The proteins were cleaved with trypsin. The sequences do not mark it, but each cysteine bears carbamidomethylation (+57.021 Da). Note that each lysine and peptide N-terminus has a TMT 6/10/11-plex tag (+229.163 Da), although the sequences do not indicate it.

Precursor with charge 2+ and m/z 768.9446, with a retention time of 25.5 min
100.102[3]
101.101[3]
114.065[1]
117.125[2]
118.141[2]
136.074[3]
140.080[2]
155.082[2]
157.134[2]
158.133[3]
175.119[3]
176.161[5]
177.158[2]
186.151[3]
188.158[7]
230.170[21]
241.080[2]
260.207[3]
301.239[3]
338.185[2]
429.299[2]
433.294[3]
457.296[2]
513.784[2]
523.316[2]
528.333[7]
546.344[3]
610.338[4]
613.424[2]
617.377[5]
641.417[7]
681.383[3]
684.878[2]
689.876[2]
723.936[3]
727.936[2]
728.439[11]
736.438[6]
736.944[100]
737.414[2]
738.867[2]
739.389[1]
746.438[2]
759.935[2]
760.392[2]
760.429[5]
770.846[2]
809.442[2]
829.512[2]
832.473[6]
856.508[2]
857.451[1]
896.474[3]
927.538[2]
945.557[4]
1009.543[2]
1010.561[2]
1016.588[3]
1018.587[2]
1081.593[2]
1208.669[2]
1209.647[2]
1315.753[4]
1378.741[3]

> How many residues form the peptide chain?
The peptide is 10 residues long.

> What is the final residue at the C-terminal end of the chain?
Lysine (K)

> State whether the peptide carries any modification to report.
Yes, list oxidation on M9.

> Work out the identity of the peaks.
{"523.316": "y(2) +M[Oxidation]K", "610.338": "y(3) +S", "681.383": "y(4) +A", "809.442": "y(5) +Q", "896.474": "y(6) +S", "1009.543": "y(7) +L", "1208.669": "y(9) +QA", "457.296": "b(2) +VQ", "528.333": "b(3) +A", "641.417": "b(4) +L", "728.439": "b(5) +S", "856.508": "b(6) +Q", "927.538": "b(7) +A", "546.344": "y(3)-CH4SO", "617.377": "y(4)-CH4SO", "832.473": "y(6)-CH4SO", "945.557": "y(7)-CH4SO", "1016.588": "y(8)-CH4SO", "301.239": "a(1)", "429.299": "a(2)", "613.424": "a(4)", "736.944": "p-CH4SO^2", "759.935": "p-H2O^2", "760.429": "p-NH3^2", "230.170": "intact tag"}

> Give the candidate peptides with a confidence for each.
VQALSQASM[Oxidation]K
Certainty: almost certain, 99%

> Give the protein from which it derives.
Uncharacterized protein (HaLaN_18188, A0A699ZQ33, Haematococcus lacustris), residues 74 to 83.

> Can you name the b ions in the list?
b2, b3, b4, b5, b6 and b7.

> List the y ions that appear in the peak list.
y2, y3, y4, y5, y6, y7 and y9.

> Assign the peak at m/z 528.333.
The peak at m/z 528.333 comes from b(3), that is, the first 3 residues (VQA), charge 1+.